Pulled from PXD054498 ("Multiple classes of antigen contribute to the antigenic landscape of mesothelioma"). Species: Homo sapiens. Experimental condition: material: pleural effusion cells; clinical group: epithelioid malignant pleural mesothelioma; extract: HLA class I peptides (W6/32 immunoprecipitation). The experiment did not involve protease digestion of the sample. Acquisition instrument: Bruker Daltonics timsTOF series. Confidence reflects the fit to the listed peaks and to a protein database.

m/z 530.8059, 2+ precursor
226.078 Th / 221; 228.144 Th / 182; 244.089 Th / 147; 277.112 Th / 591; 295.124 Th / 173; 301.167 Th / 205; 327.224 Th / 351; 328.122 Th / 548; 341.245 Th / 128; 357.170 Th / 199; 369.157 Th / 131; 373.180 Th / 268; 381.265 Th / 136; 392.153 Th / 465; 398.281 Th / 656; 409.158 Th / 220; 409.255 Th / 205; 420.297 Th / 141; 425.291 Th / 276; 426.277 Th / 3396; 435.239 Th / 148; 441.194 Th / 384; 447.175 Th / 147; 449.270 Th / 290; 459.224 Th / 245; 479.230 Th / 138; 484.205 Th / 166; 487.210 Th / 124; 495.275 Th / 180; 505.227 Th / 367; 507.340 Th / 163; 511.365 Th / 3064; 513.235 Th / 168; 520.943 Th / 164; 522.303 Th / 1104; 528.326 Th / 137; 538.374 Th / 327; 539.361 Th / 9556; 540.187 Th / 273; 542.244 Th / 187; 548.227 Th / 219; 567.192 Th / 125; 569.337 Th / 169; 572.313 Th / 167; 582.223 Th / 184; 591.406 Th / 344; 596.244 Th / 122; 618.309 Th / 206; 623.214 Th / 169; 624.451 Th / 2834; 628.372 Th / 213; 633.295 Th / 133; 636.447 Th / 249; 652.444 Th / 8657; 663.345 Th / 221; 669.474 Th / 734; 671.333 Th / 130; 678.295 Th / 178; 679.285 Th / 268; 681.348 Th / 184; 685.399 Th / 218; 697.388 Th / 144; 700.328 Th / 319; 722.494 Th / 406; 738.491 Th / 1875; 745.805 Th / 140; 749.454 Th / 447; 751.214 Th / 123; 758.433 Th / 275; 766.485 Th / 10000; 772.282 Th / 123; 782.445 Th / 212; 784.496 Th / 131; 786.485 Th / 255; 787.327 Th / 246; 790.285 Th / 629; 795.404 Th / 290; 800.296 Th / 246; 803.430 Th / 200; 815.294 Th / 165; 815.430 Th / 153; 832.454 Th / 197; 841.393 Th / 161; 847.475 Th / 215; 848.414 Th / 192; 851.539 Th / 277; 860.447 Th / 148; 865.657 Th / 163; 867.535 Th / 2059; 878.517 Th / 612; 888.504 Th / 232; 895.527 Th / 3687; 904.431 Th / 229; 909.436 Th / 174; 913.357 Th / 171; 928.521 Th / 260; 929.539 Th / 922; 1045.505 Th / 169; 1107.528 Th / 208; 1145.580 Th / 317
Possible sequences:
1. RVAVILNEF	0.99
Modifications: none
Chemical formula: C49H81N13O13
Precursor neutral mass: 1059.597 Da
Ion assignments:
226.08: internal-NE-18
244.09: internal-NE
277.11: y2-18
295.12: y2
357.17: internal-LNE
398.28: a4
409.26: b4-17
426.28: b4
505.23: y4-17
511.37: a5
539.36: b5
618.31: y5-17
624.45: a6
652.44: b6
738.49: a7
749.45: b7-17
766.49: b7
867.54: a8
895.53: b8